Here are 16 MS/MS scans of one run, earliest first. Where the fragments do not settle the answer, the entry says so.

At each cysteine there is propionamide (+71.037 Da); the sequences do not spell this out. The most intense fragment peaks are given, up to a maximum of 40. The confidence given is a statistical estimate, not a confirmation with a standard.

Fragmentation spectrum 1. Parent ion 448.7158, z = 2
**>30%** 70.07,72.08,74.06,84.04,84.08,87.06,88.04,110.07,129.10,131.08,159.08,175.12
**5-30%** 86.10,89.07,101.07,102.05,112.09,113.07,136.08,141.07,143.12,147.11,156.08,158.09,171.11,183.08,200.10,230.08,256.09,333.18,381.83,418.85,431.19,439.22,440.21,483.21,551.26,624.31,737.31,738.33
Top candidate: TGNGQTYR - 90%
PTMs: none | Chemical formula: C36H57N13O14 | Calculated monoisotopic mass: 895.4148 Da | Backbone bonds with an ion: 3 of 7 | Protein match: Plasminogen (PLG, P06868) | Taxon: Bos taurus | Observed mass: 895.417 Da
Labelled peaks:
a(1): 74.06
imm Q-NH3: 84.04
imm N: 87.06
imm Q: 101.07
imm R-NH3: 112.09
a(2): 131.08
imm Y: 136.08
b(2)-H2O: 141.07
y(1)-NH3: 158.09
b(2): 159.08
y(1): 175.12
b(3)-NH3: 256.09
precursor-NH3^2: 440.21
y(5): 624.31

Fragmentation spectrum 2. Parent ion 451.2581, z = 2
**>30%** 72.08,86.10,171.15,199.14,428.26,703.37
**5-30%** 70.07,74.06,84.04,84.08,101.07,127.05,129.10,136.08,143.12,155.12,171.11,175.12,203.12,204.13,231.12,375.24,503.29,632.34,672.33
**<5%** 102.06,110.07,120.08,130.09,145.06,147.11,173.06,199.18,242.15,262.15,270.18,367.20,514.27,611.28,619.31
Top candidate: VVAEQLSR - 99%
PTMs: none | Chemical formula: C38H68N12O13 | Calculated monoisotopic mass: 900.5029 Da | Backbone bonds with an ion: 6 of 7 | Protein match: Microtubule actin crosslinking factor 1 (MACF1, A0AAA9T0L5) | Taxon: Bos taurus | Observed mass: 900.502 Da
Labelled peaks:
imm V: 72.08
imm E-H2O: 84.04
imm L/I: 86.10
imm Q: 101.07
imm E: 102.06
VA-CO internal: 143.12
VA internal: 171.11
a(2): 171.15
y(1): 175.12
b(2): 199.14
QL internal: 242.15
y(2): 262.15
b(3): 270.18
y(3): 375.24
y(4): 503.29
y(5): 632.34
y(6): 703.37

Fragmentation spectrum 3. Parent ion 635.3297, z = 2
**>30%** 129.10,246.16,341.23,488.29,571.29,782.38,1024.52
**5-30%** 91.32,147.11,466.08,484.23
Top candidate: AIRNPDDLEAR - 90%
PTMs: none | Chemical formula: C52H88N18O19 | Calculated monoisotopic mass: 1268.6473 Da | Backbone bonds with an ion: 3 of 10 | Protein match: Hydroxyacid-oxoacid transhydrogenase, mitochondrial (ADHFE1, A6QP15) | Taxon: Bos taurus | Observed mass: 1268.645 Da
Labelled peaks:
y(2): 246.16
b(3): 341.23
y(4): 488.29
b(7): 782.38
b(9): 1024.52

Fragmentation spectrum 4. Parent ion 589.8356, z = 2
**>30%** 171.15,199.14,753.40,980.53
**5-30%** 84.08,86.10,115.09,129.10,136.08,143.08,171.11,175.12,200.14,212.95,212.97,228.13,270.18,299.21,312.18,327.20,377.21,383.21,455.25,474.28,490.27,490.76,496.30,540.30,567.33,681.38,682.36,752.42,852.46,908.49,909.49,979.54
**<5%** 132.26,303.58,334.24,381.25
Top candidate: VVASRQYTVR - 90%
PTMs: none | Chemical formula: C51H87N17O15 | Calculated monoisotopic mass: 1177.6568 Da | Backbone bonds with an ion: 4 of 9 | Protein match: Fibronectin type III domain-containing protein 1 (FNDC1, E1BI51) | Taxon: Bos taurus | Observed mass: 1177.657 Da
Labelled peaks:
imm Y: 136.08
VA internal: 171.11
a(2): 171.15
y(1): 175.12
b(2): 199.14
b(3): 270.18
y(7)^2: 455.25
y(8)^2: 490.76
y(9)^2: 540.30
y(7): 909.49
y(8): 980.53

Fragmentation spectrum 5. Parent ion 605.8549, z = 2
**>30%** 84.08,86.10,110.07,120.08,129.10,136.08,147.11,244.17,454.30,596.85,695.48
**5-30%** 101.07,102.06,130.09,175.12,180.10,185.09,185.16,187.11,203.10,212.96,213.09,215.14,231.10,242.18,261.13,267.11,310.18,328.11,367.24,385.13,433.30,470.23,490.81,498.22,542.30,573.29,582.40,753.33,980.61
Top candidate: ETDGILKPLPK - 99%
PTMs: none | Chemical formula: C55H95N13O17 | Calculated monoisotopic mass: 1209.6969 Da | Backbone bonds with an ion: 7 of 10 | Observed mass: 1209.695 Da
Labelled peaks:
imm K-NH3: 84.08
imm L/I: 86.10
a(1): 102.06
y(1)-H2O: 129.10
y(1)-NH3: 130.09
y(1): 147.11
a(2): 203.10
b(2)-H2O: 213.09
b(2): 231.10
LK internal: 242.18
y(2): 244.17
b(3)-H2O: 328.11
b(4)-H2O: 385.13
y(8)^2: 433.30
y(4): 454.30
y(9)^2: 490.81
b(5)-H2O: 498.22
y(5): 582.40
precursor-H2O^2: 596.85
y(6): 695.48
y(9): 980.61

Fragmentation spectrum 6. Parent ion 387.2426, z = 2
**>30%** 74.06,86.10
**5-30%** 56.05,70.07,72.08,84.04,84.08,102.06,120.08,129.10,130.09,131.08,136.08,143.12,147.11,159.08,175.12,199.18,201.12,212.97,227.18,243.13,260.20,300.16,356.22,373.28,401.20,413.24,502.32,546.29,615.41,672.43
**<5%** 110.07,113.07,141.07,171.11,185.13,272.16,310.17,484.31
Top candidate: TGIEIIK - 99%
PTMs: none | Chemical formula: C35H64N8O11 | Calculated monoisotopic mass: 772.4695 Da | Backbone bonds with an ion: 6 of 6 | Protein match: 60 kDa heat shock protein, mitochondrial (HSPD1, P31081) | Taxon: Bos taurus | Observed mass: 772.471 Da
Labelled peaks:
a(1): 74.06
imm E-H2O: 84.04
imm K-NH3: 84.08
imm L/I: 86.10
imm E: 102.06
y(1)-H2O: 129.10
y(1)-NH3: 130.09
a(2): 131.08
b(2)-H2O: 141.07
GI-CO internal: 143.12
y(1): 147.11
b(2): 159.08
GI internal: 171.11
II-CO internal: 199.18
II internal: 227.18
IE internal: 243.13
y(2): 260.20
b(3): 272.16
GIE internal: 300.16
IEI internal: 356.22
y(3): 373.28
b(4): 401.20
GIEI internal: 413.24
y(4)-H2O: 484.31
y(4): 502.32
y(5): 615.41
y(6): 672.43

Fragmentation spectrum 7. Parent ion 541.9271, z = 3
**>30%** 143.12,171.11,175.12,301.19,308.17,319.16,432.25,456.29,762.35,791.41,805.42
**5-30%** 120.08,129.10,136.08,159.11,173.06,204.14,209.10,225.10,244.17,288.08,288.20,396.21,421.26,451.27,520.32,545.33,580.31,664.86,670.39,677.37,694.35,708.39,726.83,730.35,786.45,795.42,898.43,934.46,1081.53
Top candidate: SFPEEKDGGSSWLGK - 90%
PTMs: none | Chemical formula: C72H106N18O25 | Calculated monoisotopic mass: 1622.7577 Da | Backbone bonds with an ion: 4 of 14 | Protein match: Gasdermin B (GSDMB, A0AAA9SXQ4) | Taxon: Bos taurus | Observed mass: 1622.759 Da
Labelled peaks:
imm F: 120.08
y(1)-H2O: 129.10
y(3)^2: 159.11
y(2): 204.14
y(8)^2: 396.21
y(6): 677.37
y(8): 791.41
Probably mixed in: AHVIVM[Oxidation]AATNRPNSIDPALR, 4+, precursor 541.29. Ions: y(1) 175.12, b(2) 209.10, y(2) 288.20, b(3) 308.17, b(4) 421.26, y(4) 456.29, b(5) 520.32

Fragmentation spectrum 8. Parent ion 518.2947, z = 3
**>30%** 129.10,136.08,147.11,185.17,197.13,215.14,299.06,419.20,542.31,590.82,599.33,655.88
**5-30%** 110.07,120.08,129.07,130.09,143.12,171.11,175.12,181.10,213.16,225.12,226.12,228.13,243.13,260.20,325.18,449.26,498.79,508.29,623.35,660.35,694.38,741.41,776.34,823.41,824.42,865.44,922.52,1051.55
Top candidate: ELLNSVRPESPALK - 99%
PTMs: none | Chemical formula: C68H117N19O22 | Calculated monoisotopic mass: 1551.8621 Da | Backbone bonds with an ion: 8 of 13 | Protein match: Myotubularin related protein 6 (MTMR6, A0AAA9S5S3) | Taxon: Bos taurus | Observed mass: 1551.862 Da
Labelled peaks:
y(1)-H2O: 129.10
y(1)-NH3: 130.09
y(1): 147.11
a(2): 215.14
b(2)-H2O: 225.12
b(2): 243.13
y(2): 260.20
y(8)^2: 449.26
y(9)^2: 498.79
y(10)^2: 542.31
y(11)-NH3^2: 590.82
y(11)^2: 599.33
y(12)^2: 655.88
y(7): 741.41

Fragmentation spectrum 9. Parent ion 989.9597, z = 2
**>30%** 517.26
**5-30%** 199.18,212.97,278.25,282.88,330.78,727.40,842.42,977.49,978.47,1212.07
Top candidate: ILENDCSQYDPIPGSEK - 60%; alternatively other - 40%
Observed mass: 1977.905 Da
Labelled peaks:
a(2): 199.18
y(5): 517.26
y(7): 727.40
y(8): 842.42

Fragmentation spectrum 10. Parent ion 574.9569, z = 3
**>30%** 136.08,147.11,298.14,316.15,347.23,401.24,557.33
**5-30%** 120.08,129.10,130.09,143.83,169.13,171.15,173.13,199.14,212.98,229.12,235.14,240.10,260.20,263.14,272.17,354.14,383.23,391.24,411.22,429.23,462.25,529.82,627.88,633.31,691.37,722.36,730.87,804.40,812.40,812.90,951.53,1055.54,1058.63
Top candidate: VYGTTFHINQGNPFK - 90%
PTMs: none | Chemical formula: C80H115N21O22 | Calculated monoisotopic mass: 1721.8526 Da | Backbone bonds with an ion: 5 of 14 | Observed mass: 1721.849 Da
Labelled peaks:
imm F: 120.08
y(1)-H2O: 129.10
y(1)-NH3: 130.09
imm Y: 136.08
y(1): 147.11
a(2): 235.14
b(2): 263.14
y(3): 391.24
y(13)-NH3^2: 722.36
y(13)^2: 730.87
y(7): 804.40
y(14)^2: 812.40
y(14)^2 13C: 812.90

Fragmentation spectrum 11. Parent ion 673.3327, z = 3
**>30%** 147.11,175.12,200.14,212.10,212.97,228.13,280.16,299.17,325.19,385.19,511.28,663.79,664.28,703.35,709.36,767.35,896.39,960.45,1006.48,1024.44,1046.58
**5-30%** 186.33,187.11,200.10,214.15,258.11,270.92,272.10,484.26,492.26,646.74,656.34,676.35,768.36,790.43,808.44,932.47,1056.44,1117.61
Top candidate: VSPNLPCIVQEGAM[Oxidation]VM[Oxidation]AR - 90%
PTMs: oxidation on M14 and oxidation on M16 | Chemical formula: C84H144N24O27S3 | Calculated monoisotopic mass: 2016.9795 Da | Backbone bonds with an ion: 7 of 17 | Protein match: Pyrroline-5-carboxylate reductase 3 (PYCR3, Q58D08) | Taxon: Bos taurus | Observed mass: 2016.976 Da
Labelled peaks:
y(1): 175.12
b(2): 187.11
EGA internal: 258.11
PNL internal: 325.19
LPC internal: 385.19
PCIV internal: 484.26
y(4): 492.26
b(5): 511.28
y(7)-CH4SO: 703.35
PNLPCI internal: 709.36
y(7): 767.35
y(8): 896.39
y(9)-CH4SO: 960.45
y(9): 1024.44

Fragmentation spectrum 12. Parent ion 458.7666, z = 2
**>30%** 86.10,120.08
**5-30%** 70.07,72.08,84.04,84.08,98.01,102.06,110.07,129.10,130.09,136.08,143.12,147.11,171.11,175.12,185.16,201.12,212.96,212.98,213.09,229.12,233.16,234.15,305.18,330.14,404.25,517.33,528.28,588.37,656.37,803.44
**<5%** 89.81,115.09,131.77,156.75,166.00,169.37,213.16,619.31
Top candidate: KPCLVASK - 95%
PTMs: only the fixed ones | Chemical formula: C40H73N11O11S | Calculated monoisotopic mass: 915.5212 Da | Backbone bonds with an ion: 5 of 7 | Protein match: cAMP-regulated phosphoprotein 19 (LOC112445950, A0A3Q1NDP8) | Taxon: Bos taurus | Observed mass: 915.519 Da
Labelled peaks:
imm P: 70.07
imm V: 72.08
imm K-NH3: 84.08
imm L/I: 86.10
y(1)-H2O: 129.10
y(1)-NH3: 130.09
VA-CO internal: 143.12
y(1): 147.11
VA internal: 171.11
LV-CO internal: 185.16
LV internal: 213.16
y(2): 234.15
y(3): 305.18
y(4): 404.25
y(5): 517.33

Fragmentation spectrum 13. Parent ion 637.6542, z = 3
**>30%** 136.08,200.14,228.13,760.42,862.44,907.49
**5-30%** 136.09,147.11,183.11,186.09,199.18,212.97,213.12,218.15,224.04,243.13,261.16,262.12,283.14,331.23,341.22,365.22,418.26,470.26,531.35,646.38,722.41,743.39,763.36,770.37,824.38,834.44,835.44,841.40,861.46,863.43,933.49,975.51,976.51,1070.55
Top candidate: NLLEGQDAYFNDLSLAK - 99%
PTMs: none | Chemical formula: C85H131N21O29 | Calculated monoisotopic mass: 1909.9422 Da | Backbone bonds with an ion: 13 of 16 | Protein match: Keratin, type I cytoskeletal 19 (KRT19, P08728) | Taxon: Bos taurus | Observed mass: 1909.941 Da
Labelled peaks:
imm Y: 136.08
y(1): 147.11
GQ internal: 186.09
a(2): 200.14
y(2): 218.15
b(2): 228.13
LE internal: 243.13
FN internal: 262.12
y(3): 331.23
b(3): 341.22
y(4): 418.26
b(4): 470.26
y(5): 531.35
y(6): 646.38
y(7)-NH3: 743.39
y(7): 760.42
b(7): 770.37
b(8)-NH3: 824.38
b(8): 841.40
y(8): 907.49
y(9): 1070.55
Probably mixed in: KEYGGLDVLVNNAGIAFK, 3+, precursor 636.68. Ions: y(3) 365.22, b(7) 763.36, y(8) 834.44, b(9) 975.51

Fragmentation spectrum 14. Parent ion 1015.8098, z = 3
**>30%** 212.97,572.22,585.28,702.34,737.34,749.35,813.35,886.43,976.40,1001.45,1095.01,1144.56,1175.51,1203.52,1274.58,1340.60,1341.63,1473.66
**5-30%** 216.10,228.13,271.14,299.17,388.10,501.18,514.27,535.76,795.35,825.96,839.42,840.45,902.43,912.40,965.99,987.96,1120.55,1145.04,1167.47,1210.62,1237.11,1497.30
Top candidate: YPGWLSPEACVQAVQAAVQYPYDM[Oxidation]GSK - 90%
PTMs: oxidation on M24 | Chemical formula: C137H201N33O42S2 | Calculated monoisotopic mass: 3044.4048 Da | Backbone bonds with an ion: 8 of 26 | Protein match: Peroxisomal bifunctional enzyme (EHHADH, A0AAA9SND8) | Taxon: Bos taurus | Observed mass: 3044.408 Da
Labelled peaks:
QAA internal: 271.14
VQA internal: 299.17
y(13)^2: 737.34
y(7)-H2O: 795.35
y(7): 813.35
y(16)^2: 886.43
y(8)-CH4SO: 912.40
y(8): 976.40
b(9): 1001.45
b(10): 1175.51
y(10): 1203.52
b(11): 1274.58
b(13): 1473.66

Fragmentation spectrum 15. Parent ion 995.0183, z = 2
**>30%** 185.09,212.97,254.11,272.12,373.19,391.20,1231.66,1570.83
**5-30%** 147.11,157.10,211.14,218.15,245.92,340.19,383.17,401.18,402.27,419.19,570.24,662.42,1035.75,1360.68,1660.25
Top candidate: SPSFPLEPEDEVFLAIAK - 99%
PTMs: none | Chemical formula: C93H141N19O29 | Calculated monoisotopic mass: 1988.0143 Da | Backbone bonds with an ion: 9 of 17 | Protein match: TBC1 domain family member 7 (TBC1D7, Q5E9C4) | Taxon: Bos taurus | Observed mass: 1988.022 Da
Labelled peaks:
y(1): 147.11
a(2): 157.10
b(2): 185.09
PL internal: 211.14
y(2): 218.15
b(3)-H2O: 254.11
b(3): 272.12
PLE internal: 340.19
a(4): 391.20
b(4)-H2O: 401.18
y(4): 402.27
b(4): 419.19
PEDEV internal: 570.24
y(6): 662.42
y(11): 1231.66
y(12): 1360.68
y(14): 1570.83

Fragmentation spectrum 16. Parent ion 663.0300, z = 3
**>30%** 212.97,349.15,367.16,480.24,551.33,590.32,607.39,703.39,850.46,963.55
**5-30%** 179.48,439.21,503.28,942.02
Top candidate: [Gln->pyro-Glu]-QATTIIADNIIFLSDQIK - 90%
PTMs: cyclisation to pyroglutamate on the N-terminus | Chemical formula: C90H147N21O29 | Calculated monoisotopic mass: 1986.0674 Da | Backbone bonds with an ion: 5 of 17 | Protein match: Single-stranded DNA-binding protein, mitochondrial (SSBP1, Q32PB0) | Taxon: Bos taurus | Observed mass: 1986.068 Da
Labelled peaks:
b(4)-H2O: 367.16
b(5)-H2O: 480.24
y(4): 503.28
y(5): 590.32
y(6): 703.39
y(7): 850.46
y(8): 963.55

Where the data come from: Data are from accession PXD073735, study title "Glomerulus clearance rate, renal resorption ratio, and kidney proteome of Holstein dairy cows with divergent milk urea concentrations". The sample derives from Bos taurus. The protein sample was treated with trypsin for digestion. Instrument of acquisition: Q Exactive HF.